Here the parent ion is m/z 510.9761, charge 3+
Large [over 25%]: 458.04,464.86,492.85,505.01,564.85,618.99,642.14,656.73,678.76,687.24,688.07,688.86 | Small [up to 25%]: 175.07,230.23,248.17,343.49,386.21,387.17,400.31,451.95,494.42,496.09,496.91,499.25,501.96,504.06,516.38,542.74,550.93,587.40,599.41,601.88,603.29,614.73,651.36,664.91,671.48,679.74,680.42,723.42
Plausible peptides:
1. (tmt)-VK(tmt)LESLC(nem)R (prob. 0.99)
Modifications: a TMT 6/10/11-plex tag on the N-terminus, a TMT 6/10/11-plex tag on K2 and N-ethylmaleimide on C7
Molecular formula: C62[13C]8H121N15[15N]2O18S
Monoisotopic mass: 1529.9005 Da
Mass error: +3.9 ppm
Matched intensity: 25%
Bond coverage: 6 of 7
From protein: Tetratricopeptide repeat protein 7B (Ttc7b, E9Q6P5)
Species: Mus musculus
Observed mass: 1529.906 Da
Order not fixed by the main ion series: K2-L3
Fragment matches:
175.07: y1
386.21: y2-NH3
400.31: b3++
464.86: b4++
499.25: y3-NH3 or b5-H2O++
505.01: precursor-H2O+++
516.38: y3
564.85: b6++
601.88: y7++
603.29: y4
678.76: b7++

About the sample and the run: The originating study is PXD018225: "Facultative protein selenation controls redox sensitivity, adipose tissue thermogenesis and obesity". The analysed material came from Mus musculus. The peptides come from proteins digested with trypsin. Acquisition: CID on LTQ Orbitrap Velos. Fragment masses are of low resolution, good to about 0.5 m/z.